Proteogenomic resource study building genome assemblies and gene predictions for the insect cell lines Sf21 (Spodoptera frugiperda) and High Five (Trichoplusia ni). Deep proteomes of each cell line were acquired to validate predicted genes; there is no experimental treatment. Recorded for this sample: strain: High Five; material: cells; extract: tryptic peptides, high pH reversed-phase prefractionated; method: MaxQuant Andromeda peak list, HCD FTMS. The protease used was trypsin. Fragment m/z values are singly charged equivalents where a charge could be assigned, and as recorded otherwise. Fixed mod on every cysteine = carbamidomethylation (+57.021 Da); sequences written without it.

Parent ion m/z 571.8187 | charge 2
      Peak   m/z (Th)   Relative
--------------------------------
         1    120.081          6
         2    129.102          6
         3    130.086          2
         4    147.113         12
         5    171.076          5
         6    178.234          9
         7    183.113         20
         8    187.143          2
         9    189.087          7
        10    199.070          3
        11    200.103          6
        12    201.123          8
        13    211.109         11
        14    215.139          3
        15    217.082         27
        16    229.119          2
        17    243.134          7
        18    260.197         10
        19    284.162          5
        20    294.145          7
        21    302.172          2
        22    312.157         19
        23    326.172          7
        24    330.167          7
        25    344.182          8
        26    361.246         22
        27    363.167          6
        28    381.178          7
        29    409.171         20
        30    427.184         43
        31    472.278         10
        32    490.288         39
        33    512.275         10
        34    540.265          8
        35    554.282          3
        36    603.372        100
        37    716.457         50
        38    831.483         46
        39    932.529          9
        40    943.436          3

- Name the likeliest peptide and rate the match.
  {"[Gln->pyro-Glu]-QVTDIIETLK": "confident, 99%"}

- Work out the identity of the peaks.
  129.102 y1-H2O; 130.086 y1-NH3; 147.113 y1; 183.113 a2; 187.143 TL-CO internal; 189.087 TD-CO internal; 199.070 TD-H2O internal; 201.123 VT internal; 211.109 b2; 215.139 TL internal; 217.082 TD internal; 229.119 DI internal; 243.134 IE internal; 260.197 y2; 284.162 a3; 294.145 b3-H2O; 312.157 b3; 326.172 IET-H2O internal; 330.167 TDI internal; 344.182 IET internal; 361.246 y3; 409.171 b4-H2O; 427.184 b4; 472.278 y4-H2O; 490.288 y4; 512.275 a5; 540.265 b5; 603.372 y5; 716.457 y6; 831.483 y7; 932.529 y8